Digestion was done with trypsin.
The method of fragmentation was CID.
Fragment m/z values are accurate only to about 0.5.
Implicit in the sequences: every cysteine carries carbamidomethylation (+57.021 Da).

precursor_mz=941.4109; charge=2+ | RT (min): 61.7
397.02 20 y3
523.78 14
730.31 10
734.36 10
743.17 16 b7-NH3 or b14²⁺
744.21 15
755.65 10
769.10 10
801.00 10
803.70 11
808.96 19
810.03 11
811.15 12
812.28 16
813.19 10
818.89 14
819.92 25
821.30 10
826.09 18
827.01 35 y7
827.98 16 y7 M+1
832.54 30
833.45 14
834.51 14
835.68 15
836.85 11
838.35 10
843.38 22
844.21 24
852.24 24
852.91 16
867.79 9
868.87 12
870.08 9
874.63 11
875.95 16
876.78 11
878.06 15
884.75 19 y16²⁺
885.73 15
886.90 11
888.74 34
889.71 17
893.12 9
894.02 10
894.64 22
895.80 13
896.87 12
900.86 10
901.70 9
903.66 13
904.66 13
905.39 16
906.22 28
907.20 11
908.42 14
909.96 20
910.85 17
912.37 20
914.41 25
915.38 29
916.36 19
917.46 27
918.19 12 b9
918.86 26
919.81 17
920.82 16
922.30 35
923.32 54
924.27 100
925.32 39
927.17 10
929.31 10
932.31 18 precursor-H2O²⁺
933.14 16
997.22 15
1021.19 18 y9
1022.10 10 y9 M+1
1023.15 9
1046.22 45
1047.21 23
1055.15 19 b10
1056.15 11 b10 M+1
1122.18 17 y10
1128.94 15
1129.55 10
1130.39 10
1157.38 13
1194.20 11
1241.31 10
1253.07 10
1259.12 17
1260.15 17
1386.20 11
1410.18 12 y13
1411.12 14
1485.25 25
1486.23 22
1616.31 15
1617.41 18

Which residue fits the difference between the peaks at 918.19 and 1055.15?
The residue mass of histidine (H) is 137.06, which matches the gap of 136.96.

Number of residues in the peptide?
Length: 17 residues.

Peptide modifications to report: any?
Nope.

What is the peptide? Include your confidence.
LMNLGCATGHPSFVMSC (very high)

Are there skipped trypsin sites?
No site was missed.

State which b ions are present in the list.
b9 and b10.